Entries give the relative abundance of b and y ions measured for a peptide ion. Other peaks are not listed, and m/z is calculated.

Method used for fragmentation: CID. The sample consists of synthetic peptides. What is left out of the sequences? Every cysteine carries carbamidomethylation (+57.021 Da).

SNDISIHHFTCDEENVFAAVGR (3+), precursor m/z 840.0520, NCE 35
317.109; 9 b3
331.209; 4 y3
360.214; 3 y7++
384.188; 2 b7++
402.246; 14 y4
417.235; 1 y8++
430.193; 2 b4
452.717; 1 b8++
473.283; 18 y5
517.225; 2 b5
526.251; 4 b9++
546.278; 3 y10++
576.775; 12 b10++
620.352; 71 y6
630.309; 5 b6
656.791; 9 b11++
714.304; 44 b12++
719.420; 22 y7
734.330; 16 y13++
767.368; 8 b7
778.825; 19 b13++
807.865; 25 y14++
833.463; 22 y8
843.347; 2 b14++
876.394; 4 y15++
900.368; 46 b15++
904.427; 8 b8
944.923; 18 y16++
949.902; 100 b16++
962.505; 20 y9
1001.465; 17 y17++
1023.437; 22 b17++
1044.981; 15 y18++
1051.496; 8 b9
1058.955; 27 b18++
1091.548; 15 y10
1094.474; 20 b19++
1101.523; 26 y19++
1144.008; 29 b20++
1152.543; 9 b10
1159.037; 4 y20++
1172.519; 10 b21++
1206.575; 7 y11
1312.574; 2 b11
1366.606; 4 y12
1427.601; 2 b12
1467.653; 5 y13
1614.722; 1 y14
1685.686; 1 b14
1751.781; 1 y15

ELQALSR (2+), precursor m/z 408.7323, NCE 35
175.119; 5 y1
223.640; 1 y4++
243.134; 4 b2
262.151; 100 y2
287.669; 10 y5++
344.211; 1 y6++
371.193; 3 b3
375.235; 28 y3
442.230; 1 b4
446.272; 38 y4
555.314; 2 b5
574.331; 13 y5
642.346; 1 b6
687.415; 1 y6

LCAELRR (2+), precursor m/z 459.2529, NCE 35
175.119; 77 y1
274.122; 64 b2
287.177; 5 y4++
322.696; 34 y5++
331.220; 11 y2
345.159; 25 b3
372.197; 7 b6++
402.711; 80 y6++
444.304; 86 y3
474.202; 22 b4
573.347; 17 y4
587.286; 3 b5
644.384; 50 y5
743.387; 100 b6
804.414; 6 y6

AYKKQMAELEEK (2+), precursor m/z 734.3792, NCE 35
235.108; 2 b2
276.155; 14 y2
363.203; 7 b3
405.198; 6 y3
411.221; 2 b7++
425.205; 1 y7++
491.298; 13 b4
518.282; 32 y4
532.284; 2 b9++
553.282; 14 y9++
596.805; 7 b10++
617.329; 100 y10++
619.356; 23 b5
647.325; 18 y5
661.326; 29 b11++
698.861; 19 y11++
718.362; 32 y6
750.397; 10 b6
821.434; 15 b7
849.402; 51 y7
950.476; 29 b8
977.461; 91 y8
1063.560; 19 b9
1105.556; 100 y9
1192.603; 48 b10
1233.651; 12 y10
1321.646; 13 b11

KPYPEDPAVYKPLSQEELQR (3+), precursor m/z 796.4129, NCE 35
226.155; 1 b2
303.178; 1 y2
308.160; 1 b5++
389.218; 5 b3
414.200; 1 b7++
416.262; 4 y3
445.222; 1 y7++
486.271; 1 b4
499.253; 2 b9++
545.304; 6 y4
550.291; 18 y9++
580.785; 2 b10++
614.338; 9 y10++
615.314; 3 b5
644.832; 3 b11++
674.347; 5 y5
693.359; 2 b12++
695.870; 3 y11++
730.341; 35 b6
745.404; 3 y12++
749.901; 4 b13++
802.405; 2 y6
827.393; 1 b7
829.449; 90 y14++
857.446; 2 b15++
889.437; 18 y7
898.430; 6 b8
921.967; 3 b16++
951.484; 1 y16++
986.489; 4 b17++
997.499; 29 b9
1000.010; 59 y17++
1002.521; 7 y8
1043.031; 2 b18++
1081.542; 27 y18++
1099.574; 100 y9
1107.060; 1 b19++
1130.068; 23 y19++
1160.562; 27 b10
1227.669; 5 y10
1288.657; 8 b11
1390.733; 4 y11
1489.801; 1 y12
1498.794; 1 b13
1585.826; 1 b14
1657.891; 2 y14
1772.918; 1 y15
1999.013; 1 y17

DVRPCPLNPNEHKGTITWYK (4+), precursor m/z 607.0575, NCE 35
186.106; 1 b3++
215.103; 2 b2
299.155; 1 y4++
310.176; 1 y2
314.647; 5 b5++
332.855; 1 y8+++
363.174; 9 b6++
371.204; 6 b3
378.542; 1 y9+++
406.221; 26 y6++
419.716; 10 b7++
421.556; 1 y10+++
434.732; 1 y7++
459.570; 2 y11+++
468.257; 4 b4
476.737; 16 b8++
477.226; 11 b12+++
491.921; 37 y12+++
496.255; 1 y3
498.779; 3 y8++
525.263; 7 b9++
529.935; 14 y13+++
567.309; 6 y9++
567.630; 6 y14+++
572.614; 6 b15+++
582.285; 8 b10++
599.981; 6 y15+++
610.309; 1 b16+++
628.287; 27 b5
631.830; 3 y10++
643.992; 4 b17+++
646.806; 3 b11++
653.324; 5 y16+++
685.675; 10 y17+++
688.852; 7 y11++
706.018; 3 b18+++
710.387; 4 y5
715.336; 4 b12++
725.340; 5 b6
737.378; 100 y12++
737.709; 100 y18+++
760.372; 3 b19+++
770.732; 4 y19+++
779.383; 4 b13++
794.399; 94 y13++
811.435; 2 y6
838.424; 10 b7
850.941; 3 y14++
858.418; 2 b15++
868.456; 3 y7
899.468; 9 y15++
952.467; 8 b8
965.484; 1 b17++
979.483; 1 y16++
996.551; 1 y8
1049.520; 1 b9
1058.523; 1 b18++
1106.060; 1 y18++
1133.610; 1 y9
1155.594; 1 y19++
1163.563; 1 b10
1262.653; 1 y10
1473.749; 1 y12

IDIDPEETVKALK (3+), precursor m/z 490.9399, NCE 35
147.113; 1 y1
229.118; 13 b2
230.168; 1 y4++
260.197; 1 y2
330.226; 1 y6++
331.234; 1 y3
342.202; 2 b3
394.747; 1 y7++
457.229; 4 b4
459.269; 1 y8++
459.329; 1 y4
507.795; 37 y9++
554.282; 1 b5
558.397; 1 y5
565.309; 14 y10++
570.793; 1 b10++
606.311; 1 b11++
621.851; 100 y11++
659.445; 1 y6
662.853; 1 b12++
679.364; 50 y12++
683.325; 1 b6
788.488; 1 y7
812.367; 1 b7
913.415; 1 b8
917.530; 1 y8
1012.483; 1 b9
1014.583; 1 y9
1129.610; 1 y10
1211.615; 1 b11

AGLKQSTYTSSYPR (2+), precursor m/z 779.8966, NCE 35
242.150; 4 b3
272.172; 10 y2
343.695; 1 b7++
370.245; 8 b4
425.227; 1 b8++
435.235; 9 y3
437.209; 2 y7++
498.303; 31 b5
519.267; 1 b10++
522.267; 11 y4
531.249; 1 y9++
585.336; 9 b6
595.278; 1 y10++
609.299; 21 y5
644.314; 1 b12++
659.325; 48 y11++
686.383; 11 b7
692.841; 2 b13++
710.347; 31 y6
715.867; 21 y12++
744.378; 10 y13++
849.446; 12 b8
873.410; 34 y7
950.494; 7 b9
974.458; 32 y8
1037.526; 4 b10
1061.490; 100 y9
1124.558; 5 b11
1189.548; 98 y10
1287.622; 10 b12
1317.643; 3 y11
1384.674; 1 b13
1430.727; 1 y12

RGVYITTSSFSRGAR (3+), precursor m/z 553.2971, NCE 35
157.103; 1 b3++
175.119; 8 y1
214.130; 1 b2
230.143; 1 y4++
238.634; 1 b4++
246.156; 1 y2
273.659; 2 y5++
295.176; 2 b5++
303.178; 10 y3
313.198; 3 b3
345.700; 3 b6++
347.193; 5 y6++
390.709; 5 y7++
396.224; 1 b7++
434.225; 7 y8++
439.740; 1 b8++
459.279; 7 y4
476.262; 31 b4
483.256; 3 b9++
484.749; 6 y9++
535.273; 13 y10++
546.311; 3 y5
556.790; 1 b10++
589.346; 25 b5
591.815; 10 y11++
600.306; 1 b11++
673.347; 32 y12++
678.357; 15 b12++
690.393; 15 b6
693.379; 10 y6
706.868; 9 b13++
722.881; 11 y13++
742.386; 53 b14++
751.392; 100 y14++
780.411; 4 y7
791.441; 12 b7
867.443; 2 y8
878.473; 6 b8
965.505; 5 b9
968.491; 1 y9
1069.538; 1 y10
1112.573; 1 b10
1182.623; 1 y11
1199.605; 1 b11
1345.686; 1 y12

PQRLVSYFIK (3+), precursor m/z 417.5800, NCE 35
130.602; 25 y2++
147.113; 24 y1
191.614; 14 b3++
226.119; 12 b2
248.156; 32 b4++
260.197; 13 y2
285.668; 3 y4++
329.184; 6 y5++
341.206; 19 b6++
378.718; 1 y6++
382.220; 16 b3
407.265; 26 y3
435.260; 1 y7++
495.304; 23 b4
513.311; 33 y8++
552.814; 7 b9++
570.329; 26 y4
594.372; 27 b5
657.361; 100 y5
681.404; 10 b6
756.429; 10 y6
844.468; 28 b7
869.513; 2 y7
991.536; 54 b8
1025.614; 1 y8

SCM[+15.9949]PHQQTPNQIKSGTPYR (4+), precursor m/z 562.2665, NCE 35
175.119; 3 y1
218.121; 1 y3++
248.070; 45 b2
270.149; 1 y7+++
297.156; 1 y5++
307.843; 2 y8+++
315.112; 3 b5++
338.182; 2 y2
350.529; 1 y9+++
379.141; 6 b6++
388.544; 3 y10+++
395.105; 15 b3
404.719; 14 y7++
420.895; 9 y11+++
435.235; 12 y3
443.171; 7 b7++
454.577; 6 y12+++
461.261; 14 y8++
493.695; 12 b8++
497.263; 5 y13+++
522.910; 7 b13+++
525.291; 7 y9++
539.950; 14 y14+++
542.221; 35 b9++
551.921; 10 b14+++
570.928; 3 b15+++
582.312; 7 y10++
593.304; 12 y5
599.242; 6 b10++
604.610; 2 b16+++
629.217; 12 b5
630.838; 100 y11++
663.272; 21 b11++
680.336; 38 y6
681.362; 38 y12++
691.316; 2 b18+++
719.814; 10 b12++
745.392; 19 y13++
757.276; 2 b6
783.861; 3 b13++
808.431; 14 y7
809.421; 25 y14++
827.377; 1 b14++
855.888; 1 b15++
877.950; 5 y15++
885.334; 1 b7
906.412; 1 b16++
921.515; 4 y8
986.382; 4 b8
999.994; 1 y17++
1049.574; 1 y9
1083.435; 1 b9
1163.617; 1 y10
1260.670; 1 y11
1325.536; 1 b11
1361.717; 1 y12

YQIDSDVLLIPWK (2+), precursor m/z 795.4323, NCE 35
292.129; 15 b2
333.192; 5 y2
385.252; 1 y6++
405.213; 4 b3
430.245; 100 y3
434.786; 1 y7++
492.300; 1 y8++
520.240; 3 b4
543.329; 46 y4
593.329; 1 y10++
607.272; 1 b5
649.871; 1 y11++
656.413; 11 y5
713.901; 1 y12++
722.299; 3 b6
769.497; 12 y6
821.368; 5 b7
868.565; 5 y7
934.452; 11 b8
983.592; 4 y8
1047.536; 47 b9
1070.625; 8 y9
1160.620; 89 b10
1185.651; 24 y10
1257.672; 1 b11
1298.735; 41 y11
1426.794; 1 y12
1443.752; 2 b12

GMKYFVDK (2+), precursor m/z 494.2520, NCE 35
147.113; 6 y1
189.069; 4 b2
254.642; 1 y4++
262.140; 18 y2
314.152; 1 b5++
317.164; 4 b3
361.208; 8 y3
400.221; 61 y6++
421.199; 1 b7++
465.741; 11 y7++
480.228; 14 b4
508.277; 23 y4
627.296; 9 b5
671.340; 100 y5
726.364; 18 b6
799.435; 44 y6
841.391; 31 b7
930.475; 1 y7